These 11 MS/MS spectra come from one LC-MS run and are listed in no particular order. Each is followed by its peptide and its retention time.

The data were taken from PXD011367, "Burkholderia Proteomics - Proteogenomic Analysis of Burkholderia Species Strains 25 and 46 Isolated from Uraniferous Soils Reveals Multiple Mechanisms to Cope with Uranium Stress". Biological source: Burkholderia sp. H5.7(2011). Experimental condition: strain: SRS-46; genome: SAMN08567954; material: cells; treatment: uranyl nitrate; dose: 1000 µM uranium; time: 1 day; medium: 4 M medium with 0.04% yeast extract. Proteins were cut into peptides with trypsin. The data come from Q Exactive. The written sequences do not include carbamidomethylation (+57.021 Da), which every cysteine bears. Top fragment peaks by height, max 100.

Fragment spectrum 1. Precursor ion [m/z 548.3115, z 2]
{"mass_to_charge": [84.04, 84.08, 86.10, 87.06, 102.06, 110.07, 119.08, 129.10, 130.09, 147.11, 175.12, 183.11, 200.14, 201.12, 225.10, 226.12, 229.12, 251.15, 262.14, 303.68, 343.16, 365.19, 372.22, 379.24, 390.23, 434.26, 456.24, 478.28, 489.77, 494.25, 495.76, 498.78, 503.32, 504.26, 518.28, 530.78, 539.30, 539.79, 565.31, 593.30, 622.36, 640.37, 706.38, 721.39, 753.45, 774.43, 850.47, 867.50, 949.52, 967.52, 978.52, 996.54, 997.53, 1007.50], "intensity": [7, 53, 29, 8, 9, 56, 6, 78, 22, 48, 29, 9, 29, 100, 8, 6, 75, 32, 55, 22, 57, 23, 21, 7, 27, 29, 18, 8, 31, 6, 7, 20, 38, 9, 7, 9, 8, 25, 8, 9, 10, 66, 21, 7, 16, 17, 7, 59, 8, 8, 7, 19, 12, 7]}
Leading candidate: VENIHLKDK - 99%
Fragment annotation:
147.11 y1
262.14 y2
390.23 y3
503.32 y4
640.37 y5
867.50 y7
434.26 y7^2
996.54 y8
498.78 y8^2
229.12 b2
343.16 b3
456.24 b4
593.30 b5
706.38 b6
949.52 b8
129.10 y1-H2O
130.09 y1-NH3
372.22 y3-H2O
622.36 y5-H2O
850.47 y7-NH3
978.52 y8-H2O
489.77 y8-H2O^2
201.12 a2
565.31 a5
539.30 p-H2O^2
539.79 p-NH3^2
251.15 internal IH
365.19 internal NIH
379.24 internal HLK
478.28 internal NIHL
84.04 Imm-E-H2O
84.08 Imm-K-NH3
86.10 Imm-L/I
87.06 Imm-N
102.06 Imm-E
110.07 Imm-H
RT (min): 21.3

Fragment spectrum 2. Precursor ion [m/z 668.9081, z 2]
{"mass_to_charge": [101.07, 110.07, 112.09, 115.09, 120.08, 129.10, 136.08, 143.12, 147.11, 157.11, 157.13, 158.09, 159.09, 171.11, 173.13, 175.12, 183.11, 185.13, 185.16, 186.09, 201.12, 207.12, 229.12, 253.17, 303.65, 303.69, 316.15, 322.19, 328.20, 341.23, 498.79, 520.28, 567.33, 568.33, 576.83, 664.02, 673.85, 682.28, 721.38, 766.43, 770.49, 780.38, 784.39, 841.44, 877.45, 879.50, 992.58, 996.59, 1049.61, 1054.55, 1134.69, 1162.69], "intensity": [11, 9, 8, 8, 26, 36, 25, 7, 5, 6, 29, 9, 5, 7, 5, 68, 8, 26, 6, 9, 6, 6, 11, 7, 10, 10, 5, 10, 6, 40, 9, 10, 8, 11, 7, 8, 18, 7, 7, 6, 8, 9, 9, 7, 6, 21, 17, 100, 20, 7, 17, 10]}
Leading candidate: ALRPEQAILGLR - 99%
Fragment annotation:
175.12 y1
770.49 y7
996.59 y9
498.79 y9^2
185.13 b2
341.23 b3
567.33 b5
766.43 b7
879.50 b8
992.58 b9
1049.61 b10
1162.69 b11
157.11 y1-H2O
158.09 y1-NH3
328.20 y3-NH3
1134.69 y10-H2O
568.33 y10-NH3^2
157.13 a2
143.12 internal LG-CO
171.11 internal LG
101.07 Imm-Q
112.09 Imm-R-NH3
RT (min): 39.6

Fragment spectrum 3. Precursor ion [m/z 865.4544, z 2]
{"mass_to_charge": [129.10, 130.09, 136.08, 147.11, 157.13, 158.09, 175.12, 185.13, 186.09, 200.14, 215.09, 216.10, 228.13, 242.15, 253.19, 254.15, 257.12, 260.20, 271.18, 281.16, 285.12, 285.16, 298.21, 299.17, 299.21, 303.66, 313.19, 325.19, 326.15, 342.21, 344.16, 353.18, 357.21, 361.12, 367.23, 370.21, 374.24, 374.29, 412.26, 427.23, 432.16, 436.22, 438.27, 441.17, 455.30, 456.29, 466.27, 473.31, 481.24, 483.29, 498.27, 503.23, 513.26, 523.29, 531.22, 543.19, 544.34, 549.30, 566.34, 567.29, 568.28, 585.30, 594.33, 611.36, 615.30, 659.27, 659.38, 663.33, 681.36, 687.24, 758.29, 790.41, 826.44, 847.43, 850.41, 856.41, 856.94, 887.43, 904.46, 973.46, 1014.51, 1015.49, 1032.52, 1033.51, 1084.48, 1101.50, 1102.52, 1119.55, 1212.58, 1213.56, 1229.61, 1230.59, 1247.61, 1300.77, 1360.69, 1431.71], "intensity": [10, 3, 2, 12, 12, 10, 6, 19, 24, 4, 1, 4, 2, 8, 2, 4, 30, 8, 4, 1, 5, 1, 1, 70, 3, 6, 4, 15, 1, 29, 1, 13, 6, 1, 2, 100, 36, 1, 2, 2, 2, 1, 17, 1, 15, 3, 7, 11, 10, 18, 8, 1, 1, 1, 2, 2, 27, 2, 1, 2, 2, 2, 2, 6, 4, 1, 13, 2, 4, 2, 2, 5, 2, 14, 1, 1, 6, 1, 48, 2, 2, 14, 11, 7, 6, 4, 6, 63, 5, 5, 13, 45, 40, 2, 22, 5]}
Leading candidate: IANAIQSQGGMDAVNLK - 99%
Fragment annotation:
147.11 y1
260.20 y2
374.24 y3
473.31 y4
544.34 y5
659.38 y6
790.41 y7
847.43 y8
904.46 y9
1032.52 y10
1119.55 y11
1247.61 y12
1360.69 y13
1431.71 y14
185.13 b2
299.17 b3
370.21 b4
483.29 b5
611.36 b6
826.44 b8
129.10 y1-H2O
130.09 y1-NH3
357.21 y3-NH3
455.30 y4-H2O
887.43 y9-NH3
1014.51 y10-H2O
1015.49 y10-NH3
1102.52 y11-NH3
1229.61 y12-H2O
1230.59 y12-NH3
615.30 y12-H2O^2
281.16 b3-H2O
353.18 b4-NH3
466.27 b5-NH3
594.33 b6-NH3
681.36 b7-NH3
157.13 a2
271.18 a3
342.21 a4
856.94 p-NH3^2
158.09 internal AN-CO
186.09 internal AN
200.14 internal NL-CO
216.10 internal QS
228.13 internal NL
242.15 internal IQ
257.12 internal ANA
285.16 internal AVN
313.19 internal AIQ
326.15 internal QSQ-H2O
344.16 internal QSQ
427.23 internal NAIQ
RT (min): 35.8

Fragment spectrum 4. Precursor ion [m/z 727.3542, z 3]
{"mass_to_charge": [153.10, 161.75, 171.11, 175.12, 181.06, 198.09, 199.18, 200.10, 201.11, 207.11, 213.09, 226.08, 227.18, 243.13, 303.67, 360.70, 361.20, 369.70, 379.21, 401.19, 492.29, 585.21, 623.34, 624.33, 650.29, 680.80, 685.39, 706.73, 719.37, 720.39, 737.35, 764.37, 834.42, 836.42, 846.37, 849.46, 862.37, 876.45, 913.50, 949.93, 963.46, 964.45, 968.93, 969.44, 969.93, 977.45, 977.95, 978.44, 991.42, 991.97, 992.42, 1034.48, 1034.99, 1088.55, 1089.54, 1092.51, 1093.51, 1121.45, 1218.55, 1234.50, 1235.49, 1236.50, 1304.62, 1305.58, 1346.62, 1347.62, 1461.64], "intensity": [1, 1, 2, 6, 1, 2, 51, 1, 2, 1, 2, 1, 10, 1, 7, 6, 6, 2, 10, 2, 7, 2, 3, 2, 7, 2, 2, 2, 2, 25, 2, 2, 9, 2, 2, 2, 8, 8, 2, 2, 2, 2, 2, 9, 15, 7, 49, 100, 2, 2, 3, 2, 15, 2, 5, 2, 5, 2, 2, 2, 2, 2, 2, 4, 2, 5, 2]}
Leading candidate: LIGGSRYEPDEENPMLGFR - 99%
Fragment annotation:
175.12 y1
379.21 y3
492.29 y4
623.34 y5
720.39 y6
360.70 y6^2
834.42 y7
963.46 y8
1092.51 y9
1304.62 y11
977.45 y17^2
227.18 b2
876.45 b8
1088.55 b10
1346.62 b12
361.20 y3-H2O
968.93 y17-NH3^2
199.18 a2
RT (min): 42.5

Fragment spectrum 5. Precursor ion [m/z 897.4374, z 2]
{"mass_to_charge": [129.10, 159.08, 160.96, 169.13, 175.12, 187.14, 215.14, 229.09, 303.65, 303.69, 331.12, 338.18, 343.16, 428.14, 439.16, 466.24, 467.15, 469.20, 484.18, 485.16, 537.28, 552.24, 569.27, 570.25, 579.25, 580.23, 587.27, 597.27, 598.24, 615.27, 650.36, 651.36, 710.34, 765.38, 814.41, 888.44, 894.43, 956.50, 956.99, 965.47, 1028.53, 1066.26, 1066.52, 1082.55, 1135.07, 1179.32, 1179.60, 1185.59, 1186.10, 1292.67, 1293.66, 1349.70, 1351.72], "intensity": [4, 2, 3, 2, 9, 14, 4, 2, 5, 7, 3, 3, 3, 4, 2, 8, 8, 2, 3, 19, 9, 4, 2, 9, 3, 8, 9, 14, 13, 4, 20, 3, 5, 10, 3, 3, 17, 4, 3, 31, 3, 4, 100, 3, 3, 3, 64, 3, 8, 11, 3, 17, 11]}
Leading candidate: TGDGNGLITAEDLAQYR - 99%
Fragment annotation:
175.12 y1
338.18 y2
466.24 y3
537.28 y4
650.36 y5
765.38 y6
894.43 y7
965.47 y8
1066.52 y9
1179.60 y10
1292.67 y11
1349.70 y12
159.08 b2
331.12 b4
615.27 b7
428.14 b5-NH3
484.18 b6-H2O
485.16 b6-NH3
597.27 b7-H2O
598.24 b7-NH3
710.34 b8-H2O
587.27 a7
888.44 p-H2O^2
187.14 internal IT-CO
215.14 internal IT
229.09 internal GNG
RT (min): 43.1

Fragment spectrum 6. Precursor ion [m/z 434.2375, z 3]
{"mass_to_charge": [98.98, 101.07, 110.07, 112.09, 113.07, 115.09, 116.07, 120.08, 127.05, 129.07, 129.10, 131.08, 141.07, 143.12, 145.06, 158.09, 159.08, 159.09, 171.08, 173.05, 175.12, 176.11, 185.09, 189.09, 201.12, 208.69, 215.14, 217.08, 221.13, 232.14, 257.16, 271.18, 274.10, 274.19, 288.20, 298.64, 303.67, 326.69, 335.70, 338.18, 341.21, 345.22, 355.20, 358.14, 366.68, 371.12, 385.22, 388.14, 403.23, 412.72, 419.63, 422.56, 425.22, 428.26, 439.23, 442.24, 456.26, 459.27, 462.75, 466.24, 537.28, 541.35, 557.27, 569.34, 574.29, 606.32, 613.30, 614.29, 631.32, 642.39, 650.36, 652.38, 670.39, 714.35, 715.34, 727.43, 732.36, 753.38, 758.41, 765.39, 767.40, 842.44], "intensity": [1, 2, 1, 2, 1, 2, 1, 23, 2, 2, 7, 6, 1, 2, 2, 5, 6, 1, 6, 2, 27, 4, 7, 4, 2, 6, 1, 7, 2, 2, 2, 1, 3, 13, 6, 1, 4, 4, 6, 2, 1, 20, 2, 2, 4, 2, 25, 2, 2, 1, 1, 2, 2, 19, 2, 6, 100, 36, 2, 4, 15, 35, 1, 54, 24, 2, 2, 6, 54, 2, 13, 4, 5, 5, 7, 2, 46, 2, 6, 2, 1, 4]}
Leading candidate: RVEAITGDNAVR - 99%
Fragment annotation:
175.12 y1
274.19 y2
345.22 y3
459.27 y4
574.29 y5
631.32 y6
732.36 y7
366.68 y7^2
385.22 b3
456.26 b4
569.34 b5
670.39 b6
335.70 b6^2
842.44 b8
158.09 y1-NH3
257.16 y2-NH3
442.24 y4-NH3
557.27 y5-NH3
613.30 y6-H2O
614.29 y6-NH3
714.35 y7-H2O
715.34 y7-NH3
120.08 b2-NH3^2
439.23 b4-NH3
652.38 b6-H2O
326.69 b6-H2O^2
355.20 b7-H2O^2
412.72 b8-H2O^2
428.26 a4
541.35 a5
642.39 a6
131.08 internal TG-CO
141.07 internal TG-H2O
145.06 internal GD-CO
159.08 internal TG
173.05 internal GD
215.14 internal IT
274.10 internal TGD
358.14 internal GDNA
388.14 internal TGDN
112.09 Imm-R-NH3
Probable co-eluting peptide: TDLAQYR/2 at m/z 433.72, with b2 217.08, y2 338.18, y3 466.24, y4 537.28, y5 650.36, y6 765.39
RT (min): 26.8

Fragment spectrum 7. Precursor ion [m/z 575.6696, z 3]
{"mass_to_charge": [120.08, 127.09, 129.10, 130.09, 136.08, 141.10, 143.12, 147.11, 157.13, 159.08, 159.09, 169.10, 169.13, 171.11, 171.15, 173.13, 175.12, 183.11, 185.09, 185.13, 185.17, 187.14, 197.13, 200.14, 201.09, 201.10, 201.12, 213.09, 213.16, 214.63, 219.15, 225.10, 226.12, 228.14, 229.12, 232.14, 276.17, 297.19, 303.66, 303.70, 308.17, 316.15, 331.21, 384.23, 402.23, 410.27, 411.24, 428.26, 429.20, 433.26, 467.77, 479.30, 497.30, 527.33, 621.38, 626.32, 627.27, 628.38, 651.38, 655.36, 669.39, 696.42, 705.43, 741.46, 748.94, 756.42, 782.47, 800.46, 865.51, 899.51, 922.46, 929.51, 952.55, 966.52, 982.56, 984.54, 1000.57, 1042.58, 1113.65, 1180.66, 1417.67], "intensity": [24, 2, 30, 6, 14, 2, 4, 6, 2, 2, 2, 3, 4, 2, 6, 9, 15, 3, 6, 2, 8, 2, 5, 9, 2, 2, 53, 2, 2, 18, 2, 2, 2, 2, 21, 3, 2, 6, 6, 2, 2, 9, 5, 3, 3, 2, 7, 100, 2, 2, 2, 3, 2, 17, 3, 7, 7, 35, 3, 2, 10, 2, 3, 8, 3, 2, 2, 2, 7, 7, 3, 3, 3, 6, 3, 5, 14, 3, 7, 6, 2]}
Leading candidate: DLSPAKITGTLTVPVGR - 99%
Fragment annotation:
175.12 y1
232.14 y2
331.21 y3
428.26 y4
214.63 y4^2
527.33 y5
628.38 y6
741.46 y7
899.51 y9
1000.57 y10
1113.65 y11
621.38 y12^2
705.43 y14^2
748.94 y15^2
229.12 b2
316.15 b3
984.54 b10
411.24 y4-NH3
982.56 y10-H2O
696.42 y14-H2O^2
966.52 b10-H2O
1180.66 b12-H2O
201.12 a2
141.10 internal PA-CO
159.08 internal TG
169.10 internal PA
169.13 internal VP-CO
185.09 internal SP
197.13 internal VP
200.14 internal AK
297.19 internal PAK
384.23 internal SPAK
410.27 internal PAKI
RT (min): 42.1

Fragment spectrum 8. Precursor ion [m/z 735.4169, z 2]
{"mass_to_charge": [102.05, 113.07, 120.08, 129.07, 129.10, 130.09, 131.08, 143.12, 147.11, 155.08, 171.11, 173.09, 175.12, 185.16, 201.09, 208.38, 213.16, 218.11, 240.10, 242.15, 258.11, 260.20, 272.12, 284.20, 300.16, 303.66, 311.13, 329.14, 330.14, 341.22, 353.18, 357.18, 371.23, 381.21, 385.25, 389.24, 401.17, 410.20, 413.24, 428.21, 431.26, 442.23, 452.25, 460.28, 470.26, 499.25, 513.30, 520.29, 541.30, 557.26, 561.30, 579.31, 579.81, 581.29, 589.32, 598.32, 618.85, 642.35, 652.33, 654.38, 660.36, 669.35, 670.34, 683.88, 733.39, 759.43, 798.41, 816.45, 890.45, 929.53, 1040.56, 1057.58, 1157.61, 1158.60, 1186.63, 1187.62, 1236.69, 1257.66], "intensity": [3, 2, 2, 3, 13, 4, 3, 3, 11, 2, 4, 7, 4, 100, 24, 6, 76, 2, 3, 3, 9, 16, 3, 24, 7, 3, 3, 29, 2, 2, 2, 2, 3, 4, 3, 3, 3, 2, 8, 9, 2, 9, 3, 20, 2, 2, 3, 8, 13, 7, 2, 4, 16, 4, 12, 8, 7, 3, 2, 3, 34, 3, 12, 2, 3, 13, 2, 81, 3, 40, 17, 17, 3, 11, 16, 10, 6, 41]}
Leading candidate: IVAEQLGVAEAEIK - 99%
Fragment annotation:
147.11 y1
260.20 y2
389.24 y3
460.28 y4
589.32 y5
660.36 y6
759.43 y7
816.45 y8
929.53 y9
1057.58 y10
1186.63 y11
1257.66 y12
213.16 b2
284.20 b3
413.24 b4
541.30 b5
654.38 b6
129.10 y1-H2O
130.09 y1-NH3
371.23 y3-H2O
1040.56 y10-NH3
520.29 y10-H2O^2
185.16 a2
385.25 a4
513.30 a5
143.12 internal VA-CO
171.11 internal VA
173.09 internal AE-CO
201.09 internal AE
240.10 internal EQ-H2O
242.15 internal QL
258.11 internal EQ
272.12 internal AEA
300.16 internal VAE
311.13 internal AEQ-H2O
329.14 internal AEQ
341.22 internal LGVA
357.18 internal GVAE
401.17 internal AEAE
428.21 internal VAEQ
442.23 internal AEQL
102.05 Imm-E
RT (min): 39.9

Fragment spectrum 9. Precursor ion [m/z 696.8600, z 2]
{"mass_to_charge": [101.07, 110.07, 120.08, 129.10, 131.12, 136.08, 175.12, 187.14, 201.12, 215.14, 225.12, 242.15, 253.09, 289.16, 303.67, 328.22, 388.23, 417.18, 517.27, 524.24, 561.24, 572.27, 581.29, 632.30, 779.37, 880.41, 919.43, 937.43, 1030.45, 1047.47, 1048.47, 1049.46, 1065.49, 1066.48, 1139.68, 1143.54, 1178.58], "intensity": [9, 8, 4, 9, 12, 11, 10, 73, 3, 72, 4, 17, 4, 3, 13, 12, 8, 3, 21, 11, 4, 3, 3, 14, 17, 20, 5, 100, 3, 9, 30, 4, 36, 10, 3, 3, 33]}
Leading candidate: TLLQGTFDEVNR - 99%
Fragment annotation:
175.12 y1
289.16 y2
388.23 y3
517.27 y4
632.30 y5
779.37 y6
880.41 y7
937.43 y8
1065.49 y9
1178.58 y10
215.14 b2
328.22 b3
919.43 y8-H2O
1047.47 y9-H2O
1048.47 y9-NH3
524.24 y9-H2O^2
187.14 a2
242.15 internal LQ
101.07 Imm-Q
120.08 Imm-F
RT (min): 40.2

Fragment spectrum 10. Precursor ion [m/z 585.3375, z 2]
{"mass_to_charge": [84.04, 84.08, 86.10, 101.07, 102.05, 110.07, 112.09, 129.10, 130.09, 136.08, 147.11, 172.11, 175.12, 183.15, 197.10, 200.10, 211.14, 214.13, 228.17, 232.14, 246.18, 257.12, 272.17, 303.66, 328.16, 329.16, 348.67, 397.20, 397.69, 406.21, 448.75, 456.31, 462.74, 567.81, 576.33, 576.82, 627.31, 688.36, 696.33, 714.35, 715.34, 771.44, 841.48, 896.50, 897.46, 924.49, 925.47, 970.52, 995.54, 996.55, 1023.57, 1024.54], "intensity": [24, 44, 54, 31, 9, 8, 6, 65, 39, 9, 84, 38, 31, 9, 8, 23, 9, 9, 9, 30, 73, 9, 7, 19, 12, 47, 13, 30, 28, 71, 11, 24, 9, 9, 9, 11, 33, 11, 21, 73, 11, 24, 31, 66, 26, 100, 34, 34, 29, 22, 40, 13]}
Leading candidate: GRDGLQSPIVK - 99%
Fragment annotation:
147.11 y1
246.18 y2
456.31 y4
214.13 b2
329.16 b3
627.31 b6
714.35 b7
406.21 b8^2
924.49 b9
462.74 b9^2
1023.57 b10
129.10 y1-H2O
130.09 y1-NH3
228.17 y2-H2O
197.10 b2-NH3
696.33 b7-H2O
348.67 b7-H2O^2
397.20 b8-H2O^2
397.69 b8-NH3^2
896.50 a9
576.33 p-H2O^2
576.82 p-NH3^2
183.15 internal PI-CO
211.14 internal PI
84.04 Imm-Q-NH3
84.08 Imm-K-NH3
86.10 Imm-L/I
101.07 Imm-Q
112.09 Imm-R-NH3
RT (min): 26.2

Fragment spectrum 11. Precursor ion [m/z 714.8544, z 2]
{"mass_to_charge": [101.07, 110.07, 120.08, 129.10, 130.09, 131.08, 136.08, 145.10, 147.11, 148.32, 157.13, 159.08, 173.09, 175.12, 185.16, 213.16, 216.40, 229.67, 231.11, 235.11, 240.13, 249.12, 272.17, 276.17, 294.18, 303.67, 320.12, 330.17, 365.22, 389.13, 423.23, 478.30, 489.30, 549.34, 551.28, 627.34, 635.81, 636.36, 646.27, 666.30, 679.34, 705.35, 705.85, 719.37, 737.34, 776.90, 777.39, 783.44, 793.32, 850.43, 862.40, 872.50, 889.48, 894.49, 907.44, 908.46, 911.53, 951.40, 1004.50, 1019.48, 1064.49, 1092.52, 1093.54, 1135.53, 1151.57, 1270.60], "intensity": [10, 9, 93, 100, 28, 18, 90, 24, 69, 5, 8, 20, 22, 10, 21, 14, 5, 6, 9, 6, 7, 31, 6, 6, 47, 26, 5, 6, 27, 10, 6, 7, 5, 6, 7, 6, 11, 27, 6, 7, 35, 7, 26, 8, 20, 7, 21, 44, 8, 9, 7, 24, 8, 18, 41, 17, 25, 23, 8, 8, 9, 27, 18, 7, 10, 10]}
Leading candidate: ASDDEKFSALAFK - 99%
Fragment annotation:
147.11 y1
294.18 y2
365.22 y3
478.30 y4
549.34 y5
636.36 y6
783.44 y7
911.53 y8
635.81 y11^2
679.34 y12^2
159.08 b2
389.13 b4
646.27 b6
793.32 b7
951.40 b9
1064.49 b10
1135.53 b11
129.10 y1-H2O
130.09 y1-NH3
276.17 y2-H2O
131.08 a2
705.85 p-H2O^2
235.11 internal FS
120.08 Imm-F
Probable co-eluting peptide: TAYGQGLADQFEK/2 at m/z 714.35, with b2 173.09, y3 423.23, y4 551.28, y5 666.30, y6 737.34, y7 850.43, y8 907.44
RT (min): 36.0